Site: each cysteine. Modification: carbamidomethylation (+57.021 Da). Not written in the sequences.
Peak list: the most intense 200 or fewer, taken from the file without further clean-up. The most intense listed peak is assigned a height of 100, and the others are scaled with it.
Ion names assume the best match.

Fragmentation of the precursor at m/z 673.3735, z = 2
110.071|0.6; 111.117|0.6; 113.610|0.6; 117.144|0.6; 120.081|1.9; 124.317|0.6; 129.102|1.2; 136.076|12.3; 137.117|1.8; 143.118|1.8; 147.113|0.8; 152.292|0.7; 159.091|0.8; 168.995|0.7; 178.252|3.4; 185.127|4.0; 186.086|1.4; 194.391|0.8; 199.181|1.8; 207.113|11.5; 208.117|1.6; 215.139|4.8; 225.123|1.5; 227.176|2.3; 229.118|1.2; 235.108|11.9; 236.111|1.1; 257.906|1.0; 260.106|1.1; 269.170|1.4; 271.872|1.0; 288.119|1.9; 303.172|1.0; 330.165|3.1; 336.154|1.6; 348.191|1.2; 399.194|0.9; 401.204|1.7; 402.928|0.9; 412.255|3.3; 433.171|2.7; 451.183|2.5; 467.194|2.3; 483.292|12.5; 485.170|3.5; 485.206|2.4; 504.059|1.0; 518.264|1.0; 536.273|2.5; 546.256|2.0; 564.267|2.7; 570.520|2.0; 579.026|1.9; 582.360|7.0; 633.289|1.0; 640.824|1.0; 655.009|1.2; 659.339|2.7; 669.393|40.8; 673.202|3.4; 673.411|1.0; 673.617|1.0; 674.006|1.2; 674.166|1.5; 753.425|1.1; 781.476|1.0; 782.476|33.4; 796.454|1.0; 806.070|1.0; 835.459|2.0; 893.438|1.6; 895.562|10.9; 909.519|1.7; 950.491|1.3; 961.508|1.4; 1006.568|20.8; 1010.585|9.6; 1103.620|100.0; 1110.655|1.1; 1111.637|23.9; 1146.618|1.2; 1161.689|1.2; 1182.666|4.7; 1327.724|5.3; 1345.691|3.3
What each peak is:
185.127,y1 +R[Label:13C(6)15N(4)]
412.255,y3 +LN
483.292,y4 +A
582.360,y5 +V
669.393,y6 +S
782.476,y7 +L
895.562,y8 +L
1010.585,y9 +D
1111.637,y10 +T
1182.666,y11 +A
235.108,b2 +YA
336.154,b3 +T
451.183,b4 +D
564.267,b5 +L
433.171,b4-18
546.256,b5-18
659.339,b6-18
207.113,a2
536.273,a5
199.181,int. LL-28
227.176,int. LL
229.118,int. DL
288.119,int. ATD
330.165,int. TDL
401.204,int. ATDL
136.076,Imm-Y
208.117,a2 13C
236.111,b2 13C
Interpretation: YATDLLSVALNR[Label:13C(6)15N(4)] 99%
Elemental formula: C53[13C]6H98N12[15N]4O19
Theoretical neutral mass: 1344.7277 Da
Mass error: +3.5 ppm
Matched intensity: 52%
Bonds covered: 10 of 11
Source protein: 3-keto-steroid reductase/17-beta-hydroxysteroid dehydrogenase 7 (HSD17B7, P56937)
Location: 198-209
Organism: Homo sapiens
Measured neutral mass: 1344.732 Da

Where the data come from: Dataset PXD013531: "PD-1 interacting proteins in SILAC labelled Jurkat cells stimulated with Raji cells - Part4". The sample is from Homo sapiens. Sample details: strain: Jurkat T cells with heavy-labelled Raji B cells; material: PD-1-OST affinity-purified complexes from cell lysate; extract: Strep-Tactin affinity purification. Proteins were cut into peptides with trypsin. What were the spectra measured on? Orbitrap Fusion Lumos. Where isotope peaks gave a fragment's charge, it was converted to its singly charged m/z.